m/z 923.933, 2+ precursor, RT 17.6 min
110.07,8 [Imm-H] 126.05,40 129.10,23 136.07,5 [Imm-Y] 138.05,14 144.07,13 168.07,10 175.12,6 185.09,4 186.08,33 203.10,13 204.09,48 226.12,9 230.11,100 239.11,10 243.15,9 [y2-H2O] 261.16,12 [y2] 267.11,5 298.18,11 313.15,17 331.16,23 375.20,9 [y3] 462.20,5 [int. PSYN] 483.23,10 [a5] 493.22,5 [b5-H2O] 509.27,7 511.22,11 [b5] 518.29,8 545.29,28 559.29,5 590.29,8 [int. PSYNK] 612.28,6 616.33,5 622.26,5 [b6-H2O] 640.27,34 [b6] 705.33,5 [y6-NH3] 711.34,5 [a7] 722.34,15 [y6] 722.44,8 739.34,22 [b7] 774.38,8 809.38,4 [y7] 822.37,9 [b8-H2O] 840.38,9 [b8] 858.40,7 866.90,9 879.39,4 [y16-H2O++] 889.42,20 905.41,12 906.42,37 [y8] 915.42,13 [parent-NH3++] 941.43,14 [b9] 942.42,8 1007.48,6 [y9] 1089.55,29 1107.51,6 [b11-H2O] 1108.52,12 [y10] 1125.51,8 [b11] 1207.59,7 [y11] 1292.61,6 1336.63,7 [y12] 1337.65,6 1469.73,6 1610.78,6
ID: ASNTHEVTTPSPSYNKN (prob. 99%)
Molecular formula: C77H119N23O30
Explained intensity: 35%
Source protein: Protein lingerer-like (LOC103519259, A0A1S3DJZ2)
Position in protein: 295-311
Organism: Diaphorina citri
Neutral mass: 1845.851 Da

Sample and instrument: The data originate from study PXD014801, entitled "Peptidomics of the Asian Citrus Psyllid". Taxon: Diaphorina citri. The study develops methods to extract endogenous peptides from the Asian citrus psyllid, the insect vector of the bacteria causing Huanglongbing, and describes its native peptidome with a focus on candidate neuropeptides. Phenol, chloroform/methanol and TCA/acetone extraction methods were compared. Peptides analyzed as is, no protease digest. Instrument of acquisition: Orbitrap Fusion Lumos.